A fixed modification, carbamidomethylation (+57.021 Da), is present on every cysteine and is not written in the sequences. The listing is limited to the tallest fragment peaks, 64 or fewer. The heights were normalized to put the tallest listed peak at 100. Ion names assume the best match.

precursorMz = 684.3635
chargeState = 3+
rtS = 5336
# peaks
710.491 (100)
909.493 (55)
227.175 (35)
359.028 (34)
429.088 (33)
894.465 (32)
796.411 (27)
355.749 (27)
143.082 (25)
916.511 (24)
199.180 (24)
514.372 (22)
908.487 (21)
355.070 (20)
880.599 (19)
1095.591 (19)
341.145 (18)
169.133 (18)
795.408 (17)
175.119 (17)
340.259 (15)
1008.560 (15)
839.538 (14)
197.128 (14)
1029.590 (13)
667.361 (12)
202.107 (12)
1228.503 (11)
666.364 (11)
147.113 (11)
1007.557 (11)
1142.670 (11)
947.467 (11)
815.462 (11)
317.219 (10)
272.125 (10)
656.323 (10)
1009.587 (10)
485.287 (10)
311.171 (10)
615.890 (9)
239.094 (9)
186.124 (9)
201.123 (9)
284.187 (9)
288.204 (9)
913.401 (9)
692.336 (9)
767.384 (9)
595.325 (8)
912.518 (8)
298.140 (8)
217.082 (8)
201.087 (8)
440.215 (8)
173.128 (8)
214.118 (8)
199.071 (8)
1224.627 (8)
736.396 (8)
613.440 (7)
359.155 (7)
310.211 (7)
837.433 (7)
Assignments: y6 710.491 | y6^2 355.749 | y4 514.372 | y8 880.599 | y1 175.119 | int LLL 340.259 | b15 1228.503 | y2 288.204 | b12 913.401 | y5 613.440 | int LPV 310.211
Likeliest peptide: AGGGGGDALGAEEEGLPVLLLR
Certainty: 0.90
Theoretical neutral mass: 2050.0695 Da; Error: -0.4 ppm; Explained intensity: 24%; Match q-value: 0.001; Source protein: USP domain-containing protein (Esi_0206_0060, D8LIA1); Protein positions: 242-263; Organism: Ectocarpus siliculosus; Order not fixed by the main ion series: A1-E12
Likely also present: AAESVLEAFMGLK (2+, m/z 683.36): b2 143.082 | y1 147.113 | b3 272.125 | y3 317.219 | b4 359.155 | y5 595.325 | y6 666.364 | y7 795.408 | y8 908.487 | y9 1007.557

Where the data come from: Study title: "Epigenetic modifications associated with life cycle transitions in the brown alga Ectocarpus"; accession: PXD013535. Derived from Ectocarpus siliculosus. The sample: strain: Ec32; material: histones from isolated nuclei; extract: acid-extracted histones, SDS-PAGE gel band, protease digest. The peptides come from proteins digested with trypsin. MS/MS on Q Exactive HF-X, fragmentation by HCD.